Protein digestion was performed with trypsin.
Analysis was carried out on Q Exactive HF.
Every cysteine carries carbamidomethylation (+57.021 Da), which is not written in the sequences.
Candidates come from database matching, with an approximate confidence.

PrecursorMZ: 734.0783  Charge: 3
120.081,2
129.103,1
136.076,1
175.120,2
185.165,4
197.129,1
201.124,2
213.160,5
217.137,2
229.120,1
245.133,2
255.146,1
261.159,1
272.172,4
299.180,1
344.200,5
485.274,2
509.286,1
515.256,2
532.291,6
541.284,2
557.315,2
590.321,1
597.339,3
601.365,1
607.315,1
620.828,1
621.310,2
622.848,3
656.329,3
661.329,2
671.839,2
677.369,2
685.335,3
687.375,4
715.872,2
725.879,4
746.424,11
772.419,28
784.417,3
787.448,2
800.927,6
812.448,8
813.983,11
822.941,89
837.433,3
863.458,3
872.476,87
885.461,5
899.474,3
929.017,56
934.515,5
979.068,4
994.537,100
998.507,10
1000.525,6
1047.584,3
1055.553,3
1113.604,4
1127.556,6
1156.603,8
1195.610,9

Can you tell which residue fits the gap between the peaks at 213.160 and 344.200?
The two peaks differ by 131.040; this matches methionine (M), residue mass 131.040.

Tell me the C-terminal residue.
R, arginine.

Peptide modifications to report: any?
Nope.

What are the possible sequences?
LVMLVTGIENIRDTIPYPR [0.99]

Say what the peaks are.
136.076: imm Y, 175.120: y_1, 185.165: a_2, 201.124: VT internal, 213.160: b_2, 217.137: ML-CO internal, 245.133: ML internal, 255.146: y_2-NH3, 272.172: y_2, 344.200: b_3, 532.291: y_4, 557.315: y_9-NH3++, 622.848: y_10++, 746.424: y_6, 772.419: y_13++, 822.941: y_14++, 872.476: y_15++, 929.017: y_16++, 994.537: y_17++, 1000.525: y_8-NH3, 1113.604: y_9-NH3

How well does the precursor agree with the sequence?
Expected m/z 734.0768; deviation +2.0 ppm.